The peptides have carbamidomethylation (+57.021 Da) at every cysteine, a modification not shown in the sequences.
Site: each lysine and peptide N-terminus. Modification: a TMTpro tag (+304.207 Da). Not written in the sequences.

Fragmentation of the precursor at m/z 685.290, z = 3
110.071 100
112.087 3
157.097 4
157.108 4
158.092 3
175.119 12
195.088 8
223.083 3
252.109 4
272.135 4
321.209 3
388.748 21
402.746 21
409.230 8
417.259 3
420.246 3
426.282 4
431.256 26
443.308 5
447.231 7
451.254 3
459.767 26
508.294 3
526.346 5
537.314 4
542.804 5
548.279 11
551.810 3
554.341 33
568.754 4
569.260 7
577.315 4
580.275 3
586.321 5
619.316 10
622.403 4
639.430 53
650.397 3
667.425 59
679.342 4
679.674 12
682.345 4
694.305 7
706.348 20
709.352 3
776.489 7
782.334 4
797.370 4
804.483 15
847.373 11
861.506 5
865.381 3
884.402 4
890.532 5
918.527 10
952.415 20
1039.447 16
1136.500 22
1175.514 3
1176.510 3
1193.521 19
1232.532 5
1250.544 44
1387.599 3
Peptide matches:
* DCSDGSDESDLCPHR 99%
Elemental formula: C73[13C]7H125N23[15N]2O34S2
Calculated mass: 2052.8438 Da
Backbone bonds with an ion: 9 of 14
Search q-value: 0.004
Residues the ladder does not order: S3-D4, G5-E8, P13-H14
Annotation: 110.071 imm H, 112.087 imm R-NH3, 157.108 y1-H2O, 158.092 y1-NH3, 175.119 y1, 409.230 y3, 420.246 b1, 569.260 y4, 580.275 b2, 682.345 y5, 782.334 b4, 797.370 y6, 884.402 y7

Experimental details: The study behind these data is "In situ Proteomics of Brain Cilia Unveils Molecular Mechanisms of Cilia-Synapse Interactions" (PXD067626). Organism: Mus musculus. Sample conditions: extract: streptavidin-enriched biotinylated proteins; fraction: fraction 1. Enzymatic digestion was performed using trypsin. Spectra were acquired by HCD fragmentation.